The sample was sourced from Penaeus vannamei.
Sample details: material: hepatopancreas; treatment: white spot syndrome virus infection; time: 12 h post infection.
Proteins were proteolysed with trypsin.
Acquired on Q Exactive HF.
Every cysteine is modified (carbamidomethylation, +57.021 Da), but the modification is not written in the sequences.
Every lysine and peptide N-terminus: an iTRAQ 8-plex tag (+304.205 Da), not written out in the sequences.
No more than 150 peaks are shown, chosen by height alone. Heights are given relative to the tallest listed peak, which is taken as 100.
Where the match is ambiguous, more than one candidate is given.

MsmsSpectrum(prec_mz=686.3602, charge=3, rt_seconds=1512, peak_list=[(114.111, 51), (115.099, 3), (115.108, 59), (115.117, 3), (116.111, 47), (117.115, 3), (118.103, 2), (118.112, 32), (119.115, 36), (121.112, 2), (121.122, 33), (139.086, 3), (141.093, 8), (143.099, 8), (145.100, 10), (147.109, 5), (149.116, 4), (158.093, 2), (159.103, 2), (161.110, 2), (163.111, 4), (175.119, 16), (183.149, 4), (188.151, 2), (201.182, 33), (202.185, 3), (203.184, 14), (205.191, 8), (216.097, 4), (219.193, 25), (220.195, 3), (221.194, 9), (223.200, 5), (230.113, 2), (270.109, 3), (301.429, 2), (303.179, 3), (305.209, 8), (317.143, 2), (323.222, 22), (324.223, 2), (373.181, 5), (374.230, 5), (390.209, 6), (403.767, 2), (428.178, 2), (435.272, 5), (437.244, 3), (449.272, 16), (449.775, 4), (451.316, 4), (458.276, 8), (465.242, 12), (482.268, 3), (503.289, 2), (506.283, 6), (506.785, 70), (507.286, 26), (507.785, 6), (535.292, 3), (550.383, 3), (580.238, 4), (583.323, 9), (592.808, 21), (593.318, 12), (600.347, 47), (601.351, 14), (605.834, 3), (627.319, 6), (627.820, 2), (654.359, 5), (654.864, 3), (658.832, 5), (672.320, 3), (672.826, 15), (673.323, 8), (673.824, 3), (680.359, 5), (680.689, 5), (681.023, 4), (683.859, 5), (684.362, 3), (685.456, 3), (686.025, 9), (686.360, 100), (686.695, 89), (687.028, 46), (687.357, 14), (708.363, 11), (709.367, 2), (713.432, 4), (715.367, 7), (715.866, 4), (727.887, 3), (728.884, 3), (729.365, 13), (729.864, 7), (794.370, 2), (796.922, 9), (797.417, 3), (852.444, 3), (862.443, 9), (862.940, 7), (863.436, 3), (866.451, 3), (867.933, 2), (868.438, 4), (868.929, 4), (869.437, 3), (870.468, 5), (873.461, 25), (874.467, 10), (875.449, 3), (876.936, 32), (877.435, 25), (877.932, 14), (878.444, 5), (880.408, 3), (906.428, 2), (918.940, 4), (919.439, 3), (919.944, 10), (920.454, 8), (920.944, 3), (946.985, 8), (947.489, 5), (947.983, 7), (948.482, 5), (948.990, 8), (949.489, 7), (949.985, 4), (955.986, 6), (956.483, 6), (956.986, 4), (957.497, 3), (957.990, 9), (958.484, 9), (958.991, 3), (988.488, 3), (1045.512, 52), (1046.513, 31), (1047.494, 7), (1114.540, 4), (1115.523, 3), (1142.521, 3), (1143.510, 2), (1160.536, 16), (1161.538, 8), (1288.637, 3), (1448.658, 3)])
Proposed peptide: CKN[Deamidated]GDCIPISQR [0.99]
Modified residues: deamidation on N3
Theoretical neutral mass: 2056.0655 Da
Backbone bonds with an ion: 11 of 11
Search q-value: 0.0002
Source protein: Putative basement membrane-specific heparan sulfate proteoglycan core protein isoform X13 (C7M84_008384, A0A423T9T3)
Location: 126-137
Species: Penaeus vannamei
Assigned peaks:
- 114.111: reporter ion
- 115.108: reporter ion
- 115.117: reporter ion
- 116.111: reporter ion
- 117.115: reporter ion
- 118.103: reporter ion
- 118.112: reporter ion
- 119.115: reporter ion
- 121.112: reporter ion
- 121.122: reporter ion
- 158.093: y1-NH3
- 175.119: y1
- 216.097: int. SQ
- 303.179: y2
- 373.181: y3-NH3
- 390.209: y3
- 437.244: a1
- 449.272: b2++
- 449.775: b2++ isotope
- 465.242: b1
- 503.289: y4
- 506.785: b3++
- 507.286: b3++ isotope
- 507.785: b3++ 2nd isotope
- 535.292: b4++
- 583.323: y5-NH3
- 592.808: b5++
- 600.347: y5
- 601.351: y5 isotope
- 672.826: b6++
- 673.323: b6++ isotope
- 673.824: b6++ 2nd isotope
- 680.359: p-H2O+++
- 680.689: p-H2O+++ isotope
- 681.023: p-H2O+++ 2nd isotope
- 686.360: p+++
- 686.695: p+++ isotope
- 687.028: p+++ 2nd isotope
- 687.357: p+++ 3rd isotope
- 713.432: y6
- 729.365: b7++
- 729.864: b7++ isotope
- 796.922: y11++
- 797.417: y11++ isotope
- 873.461: y7
- 874.467: y7 isotope
- 988.488: y8
- 1045.512: y9
- 1046.513: y9 isotope
- 1142.521: y10-H2O
- 1143.510: y10-NH3
- 1160.536: y10
- 1161.538: y10 isotope